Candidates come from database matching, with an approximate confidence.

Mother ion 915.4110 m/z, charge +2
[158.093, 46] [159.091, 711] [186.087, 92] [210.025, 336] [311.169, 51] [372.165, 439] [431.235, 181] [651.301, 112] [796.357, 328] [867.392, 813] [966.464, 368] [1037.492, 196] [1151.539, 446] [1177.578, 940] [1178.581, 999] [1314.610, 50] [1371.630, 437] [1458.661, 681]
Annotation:
ion	m/z
y(3) +QQR	431.235
y(6) +SYD	796.357
y(7) +A	867.392
y(8) +V	966.464
y(9) +A	1037.492
y(10) +N	1151.539
y(11) +Y	1314.610
y(12) +G	1371.630
y(13) +S	1458.661
b(2) +NA	186.087
b(3) +W	372.165
a(2)	158.093
imm. W	159.091
Interpretation: NAWSGYNAVASYDQQR
Posterior probability: 0.99
Also possible: none
Modified residues: none
Matched intensity: 66%
Bonds covered: 10 of 15
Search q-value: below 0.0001
Measured neutral mass: 1828.807 Da

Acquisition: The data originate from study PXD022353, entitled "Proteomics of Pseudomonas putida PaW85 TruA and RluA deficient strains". Sample: Pseudomonas putida KT2440. Recorded for this sample: strain: PaW85 (KT2440 isogenic); material: whole cells; genotype: truA deletion; medium: M9 glucose + casamino acids; time: mid-log phase. Digestion: trypsin. Instrument used: LTQ Orbitrap XL.